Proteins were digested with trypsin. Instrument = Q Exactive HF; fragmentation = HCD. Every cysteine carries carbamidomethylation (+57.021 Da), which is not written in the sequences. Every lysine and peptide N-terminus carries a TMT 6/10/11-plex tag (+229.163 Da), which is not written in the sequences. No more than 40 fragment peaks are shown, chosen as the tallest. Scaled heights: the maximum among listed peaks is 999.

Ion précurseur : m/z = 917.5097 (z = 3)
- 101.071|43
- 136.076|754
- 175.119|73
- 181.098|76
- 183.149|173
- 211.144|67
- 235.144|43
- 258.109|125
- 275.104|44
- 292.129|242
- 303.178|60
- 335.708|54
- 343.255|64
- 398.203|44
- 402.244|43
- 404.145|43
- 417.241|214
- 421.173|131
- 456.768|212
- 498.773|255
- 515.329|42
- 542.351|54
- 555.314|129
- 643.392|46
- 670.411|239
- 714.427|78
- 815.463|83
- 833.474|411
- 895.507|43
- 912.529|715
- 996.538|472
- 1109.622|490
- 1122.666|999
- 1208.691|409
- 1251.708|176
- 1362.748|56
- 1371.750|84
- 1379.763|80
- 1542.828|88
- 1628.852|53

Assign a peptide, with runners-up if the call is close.
#1 LAQQYYLVYQEPIPTAQLVQR | 99%

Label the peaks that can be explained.
imm. Q at 101.07; imm. Y at 136.08; y1 at 175.12; internal PI-CO at 183.15; internal PI at 211.14; internal QE at 258.11; internal QY at 292.13; y2 at 303.18; b1 at 343.26; internal PTAQ at 398.20; y3 at 402.24; internal YQE at 421.17; y8++ at 456.77; y4 at 515.33; b3 at 542.35; y5 at 643.39; b4 at 670.41; y6 at 714.43; b5 at 833.47; y8-NH3 at 895.51; y8 at 912.53; b6 at 996.54; b7 at 1109.62; y10 at 1122.67; b8 at 1208.69; y11 at 1251.71; y12-NH3 at 1362.75; b9 at 1371.75; y12 at 1379.76; y13 at 1542.83; b11 at 1628.85

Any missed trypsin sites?
Zero.

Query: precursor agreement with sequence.
The mass error is +2.4 ppm, as the calculated m/z is 917.5075.

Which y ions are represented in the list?
y1, y2, y3, y4, y5, y6, y8, y10, y11, y12 and y13.